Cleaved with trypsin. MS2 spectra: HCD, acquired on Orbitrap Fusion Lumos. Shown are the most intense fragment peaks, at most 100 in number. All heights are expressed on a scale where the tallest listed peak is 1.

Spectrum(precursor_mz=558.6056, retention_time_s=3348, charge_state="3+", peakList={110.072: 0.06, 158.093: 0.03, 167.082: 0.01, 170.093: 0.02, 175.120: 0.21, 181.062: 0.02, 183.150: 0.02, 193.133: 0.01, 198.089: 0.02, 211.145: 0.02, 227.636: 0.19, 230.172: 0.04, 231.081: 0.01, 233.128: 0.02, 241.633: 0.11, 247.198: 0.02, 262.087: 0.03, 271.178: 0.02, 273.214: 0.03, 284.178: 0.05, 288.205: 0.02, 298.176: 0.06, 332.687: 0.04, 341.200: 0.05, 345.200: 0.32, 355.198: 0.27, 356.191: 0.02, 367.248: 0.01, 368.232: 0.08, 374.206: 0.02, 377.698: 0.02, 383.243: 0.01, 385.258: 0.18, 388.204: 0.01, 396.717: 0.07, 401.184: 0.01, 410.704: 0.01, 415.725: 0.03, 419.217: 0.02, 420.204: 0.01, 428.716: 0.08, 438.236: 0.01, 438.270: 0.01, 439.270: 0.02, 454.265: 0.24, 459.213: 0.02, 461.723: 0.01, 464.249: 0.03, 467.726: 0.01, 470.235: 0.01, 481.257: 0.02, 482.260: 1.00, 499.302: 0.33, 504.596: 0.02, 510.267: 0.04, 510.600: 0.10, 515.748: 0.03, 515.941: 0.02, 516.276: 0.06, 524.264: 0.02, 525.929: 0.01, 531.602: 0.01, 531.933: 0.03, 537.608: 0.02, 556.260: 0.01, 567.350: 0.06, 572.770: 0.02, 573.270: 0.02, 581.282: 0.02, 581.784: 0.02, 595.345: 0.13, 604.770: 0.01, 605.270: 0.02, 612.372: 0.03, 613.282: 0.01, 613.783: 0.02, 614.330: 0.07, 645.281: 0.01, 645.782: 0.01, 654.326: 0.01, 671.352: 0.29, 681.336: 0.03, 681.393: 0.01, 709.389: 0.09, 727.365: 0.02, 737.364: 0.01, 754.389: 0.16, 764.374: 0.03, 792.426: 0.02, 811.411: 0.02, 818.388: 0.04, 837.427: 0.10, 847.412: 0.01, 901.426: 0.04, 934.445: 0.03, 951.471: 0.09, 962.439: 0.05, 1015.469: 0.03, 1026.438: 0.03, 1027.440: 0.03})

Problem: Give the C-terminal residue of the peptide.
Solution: R = arginine.

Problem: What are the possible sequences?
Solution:
#1 [+229.1629]-DHINM[+15.9949]M[+15.9949]GDNPLR, 0.99

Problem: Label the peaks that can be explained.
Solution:
mz,ion
175.120,y1
288.205,y2
385.258,y3
193.133,y3(2+)
499.302,y4
614.330,y5
671.352,y6
818.388,y7
345.200,b1
482.260,b2
241.633,b2(2+)
595.345,b3
298.176,b3(2+)
709.389,b4
355.198,b4(2+)
428.716,b5(2+)
645.281,b9(2+)
158.093,y1-17
271.178,y2-17
367.248,y3-18
368.232,y3-17
654.326,y6-17
754.389,y7-64
401.184,y7-17(2+)
901.426,y8-64
1015.469,y9-64
464.249,b2-18
792.426,b5-64
420.204,b5-17(2+)
454.265,a2
567.350,a3
681.393,a4
183.150,internal-PL-28
211.145,internal-PL
262.087,internal-NM[+15.9949]
110.072,imm H
230.172,tag ion
645.782,b9(2+)+i

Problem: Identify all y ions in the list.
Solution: y1, y2, y3, y4, y5, y6 and y7.

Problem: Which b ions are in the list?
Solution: b1, b2, b3, b4, b5 and b9.

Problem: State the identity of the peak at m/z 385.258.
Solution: That's y3 at m/z 385.258, in other words the last 3 residues (PLR), charge 1+.

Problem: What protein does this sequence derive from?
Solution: Purine nucleoside phosphorylase (Dhaf_3448, B8FPN4), residues 135 to 146.